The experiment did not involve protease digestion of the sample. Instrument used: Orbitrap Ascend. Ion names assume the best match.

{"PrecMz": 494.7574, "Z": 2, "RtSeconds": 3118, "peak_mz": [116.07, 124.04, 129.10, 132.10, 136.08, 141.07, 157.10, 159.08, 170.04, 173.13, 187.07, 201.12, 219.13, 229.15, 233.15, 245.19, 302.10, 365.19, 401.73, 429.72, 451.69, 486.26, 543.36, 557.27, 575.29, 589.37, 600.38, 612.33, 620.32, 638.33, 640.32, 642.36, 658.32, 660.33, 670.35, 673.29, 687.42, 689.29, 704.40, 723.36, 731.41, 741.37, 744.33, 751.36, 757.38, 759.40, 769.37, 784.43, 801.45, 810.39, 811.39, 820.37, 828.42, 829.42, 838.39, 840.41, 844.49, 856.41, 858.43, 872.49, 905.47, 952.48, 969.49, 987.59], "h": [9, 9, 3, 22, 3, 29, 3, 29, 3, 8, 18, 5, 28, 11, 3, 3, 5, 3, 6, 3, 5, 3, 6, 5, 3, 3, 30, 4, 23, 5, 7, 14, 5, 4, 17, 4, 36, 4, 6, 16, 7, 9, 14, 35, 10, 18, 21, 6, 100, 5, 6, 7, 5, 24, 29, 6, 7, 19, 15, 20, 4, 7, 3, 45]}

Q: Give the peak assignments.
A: 132.10: y1+; 245.19: y2+; 543.36: y5+; 600.38: y6+; 687.42: y7+; 401.73: y8++; 187.07: b2+; 302.10: b3+; 673.29: b7+; 744.33: b8+; 784.43: y8-H2O+; 159.08: a2+

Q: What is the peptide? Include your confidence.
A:
1) GEDSGARALL (prob. 0.99)

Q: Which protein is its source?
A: Forkhead box protein K1 (FOXK1, P85037), residues 5 to 14.

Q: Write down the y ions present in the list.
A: y1, y2, y5, y6, y7 and y8.

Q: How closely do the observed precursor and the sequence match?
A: The theoretical value, m/z 494.7565, yields a relative error of +1.7 ppm.

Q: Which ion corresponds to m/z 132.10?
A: The signal at m/z 132.10 is annotated y1+: the last residue (L), charge 1+.